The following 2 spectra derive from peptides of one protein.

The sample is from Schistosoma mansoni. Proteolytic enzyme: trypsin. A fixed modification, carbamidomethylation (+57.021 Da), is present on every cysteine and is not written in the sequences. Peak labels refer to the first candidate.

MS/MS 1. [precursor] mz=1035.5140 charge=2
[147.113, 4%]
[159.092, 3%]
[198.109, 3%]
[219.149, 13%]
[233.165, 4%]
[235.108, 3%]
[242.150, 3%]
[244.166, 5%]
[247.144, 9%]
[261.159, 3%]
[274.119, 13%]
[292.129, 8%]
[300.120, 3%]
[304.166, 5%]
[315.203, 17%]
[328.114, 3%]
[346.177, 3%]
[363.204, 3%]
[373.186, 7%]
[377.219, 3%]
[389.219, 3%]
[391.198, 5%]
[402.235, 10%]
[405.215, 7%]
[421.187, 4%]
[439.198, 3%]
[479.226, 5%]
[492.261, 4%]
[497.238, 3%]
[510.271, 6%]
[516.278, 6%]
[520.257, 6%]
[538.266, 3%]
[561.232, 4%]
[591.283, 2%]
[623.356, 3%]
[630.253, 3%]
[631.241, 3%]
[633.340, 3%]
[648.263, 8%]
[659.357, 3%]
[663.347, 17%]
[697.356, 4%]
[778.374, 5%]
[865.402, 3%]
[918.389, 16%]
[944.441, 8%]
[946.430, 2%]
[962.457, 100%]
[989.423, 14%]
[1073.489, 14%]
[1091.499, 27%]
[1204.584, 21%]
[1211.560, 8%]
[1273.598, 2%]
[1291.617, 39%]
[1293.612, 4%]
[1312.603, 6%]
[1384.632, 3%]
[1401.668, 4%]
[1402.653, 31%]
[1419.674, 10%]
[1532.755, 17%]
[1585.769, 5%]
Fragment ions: y1 (147.113), a2 (219.149), int. FI-CO (233.165), int. SF (235.108), int. IQ (242.150), b2 (247.144), int. FI (261.159), int. GSF-H2O (274.119), int. GSF (292.129), int. PSD (300.120), b3 (304.166), y3 (315.203), a4 (363.204), b4-H2O (373.186), int. FIQ (389.219), b4 (391.198), y4 (402.235), int. GSFI (405.215), a5 (510.271), y5 (516.278), b5-H2O (520.257), b5 (538.266), int. PSDFN (561.232), b6-H2O (633.340), int. PSDFNS (648.263), y6 (663.347), y7 (778.374), y8 (865.402), y9-H2O (944.441), y9 (962.457), y10-H2O (1073.489), y10 (1091.499), y11 (1204.584), y12-H2O (1273.598), y12 (1291.617), y13-H2O (1401.668), y13-NH3 (1402.653), y13 (1419.674), y14 (1532.755)
Ranked matches:
1. FVGSFIQSLEPSDFNSPAK 99%

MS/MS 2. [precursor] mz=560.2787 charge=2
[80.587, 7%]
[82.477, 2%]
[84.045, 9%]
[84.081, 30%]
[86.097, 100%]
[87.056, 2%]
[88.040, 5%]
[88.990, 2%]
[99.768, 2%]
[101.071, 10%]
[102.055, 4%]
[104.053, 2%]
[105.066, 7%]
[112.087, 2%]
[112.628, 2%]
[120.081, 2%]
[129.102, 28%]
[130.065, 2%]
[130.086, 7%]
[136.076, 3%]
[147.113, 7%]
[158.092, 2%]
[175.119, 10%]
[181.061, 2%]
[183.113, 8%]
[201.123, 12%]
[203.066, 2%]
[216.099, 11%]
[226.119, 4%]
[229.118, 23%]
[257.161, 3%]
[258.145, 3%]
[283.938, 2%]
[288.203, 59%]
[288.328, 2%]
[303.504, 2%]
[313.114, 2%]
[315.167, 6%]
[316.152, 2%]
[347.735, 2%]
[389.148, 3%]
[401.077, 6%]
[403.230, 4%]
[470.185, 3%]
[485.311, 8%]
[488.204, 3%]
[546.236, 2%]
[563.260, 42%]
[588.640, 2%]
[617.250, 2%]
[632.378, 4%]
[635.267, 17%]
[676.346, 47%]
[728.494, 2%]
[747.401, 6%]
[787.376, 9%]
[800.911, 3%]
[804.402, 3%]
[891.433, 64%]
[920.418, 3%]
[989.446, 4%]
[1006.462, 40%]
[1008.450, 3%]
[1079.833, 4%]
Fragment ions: imm(Q-NH3) (84.045), imm(L/I) (86.097), imm(D) (88.040), imm(Q) (101.071), imm(R-NH3) (112.087), y1-NH3 (158.092), y1 (175.119), a2 (201.123), int. DS (203.066), int. SQ (216.099), b2 (229.118), y2 (288.203), b3 (316.152), int. ICD (389.148), y3 (403.230), y4-NH3 (546.236), y4 (563.260), y5 (676.346), y6-NH3 (787.376), y6 (804.402), y7 (891.433), y8 (1006.462)
Ranked matches:
1. IDSQICDLR 99%

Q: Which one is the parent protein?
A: Mesencephalic astrocyte-derived neurotrophic factor homolog (G4VJE7).

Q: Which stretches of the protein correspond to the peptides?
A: FVGSFIQSLEPSDFNSPAK (35-53), IDSQICDLR (110-118).

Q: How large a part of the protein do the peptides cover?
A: 28/183 residues (15%).